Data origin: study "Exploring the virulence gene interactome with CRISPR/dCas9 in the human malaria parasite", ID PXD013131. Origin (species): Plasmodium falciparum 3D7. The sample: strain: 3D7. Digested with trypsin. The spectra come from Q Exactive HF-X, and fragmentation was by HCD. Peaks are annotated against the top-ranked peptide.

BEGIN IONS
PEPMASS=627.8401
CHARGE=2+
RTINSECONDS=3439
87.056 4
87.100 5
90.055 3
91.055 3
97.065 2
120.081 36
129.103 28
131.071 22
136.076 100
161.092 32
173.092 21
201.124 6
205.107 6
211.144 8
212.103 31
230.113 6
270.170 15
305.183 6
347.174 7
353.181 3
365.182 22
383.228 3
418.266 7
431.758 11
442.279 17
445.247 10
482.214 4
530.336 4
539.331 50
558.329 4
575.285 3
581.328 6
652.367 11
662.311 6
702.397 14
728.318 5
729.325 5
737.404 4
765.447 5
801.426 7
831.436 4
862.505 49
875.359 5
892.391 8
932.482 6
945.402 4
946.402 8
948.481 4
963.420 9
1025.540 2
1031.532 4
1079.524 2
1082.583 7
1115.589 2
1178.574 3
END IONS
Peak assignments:
305.183	y3
418.266	y4
581.328	y5
652.367	y6
765.447	y7
383.228	y7++
862.505	y8
431.758	y8++
1082.583	y10
173.092	b2
230.113	b3
129.103	y1-H2O
201.124	y2-NH3
212.103	b3-H2O
932.482	b9-H2O
211.144	int PL
445.247	int YPLA
558.329	int PLAYI
136.076	imm(Y)
Rank 1: ATGYPLAYISAK
Reliability: almost certain
Modified residues: none | Elemental formula: C59H91N13O17 | Error: +0.0 ppm | Intensity explained: 49% | Bonds covered: 8 of 11 | Protein's organism: Plasmodium falciparum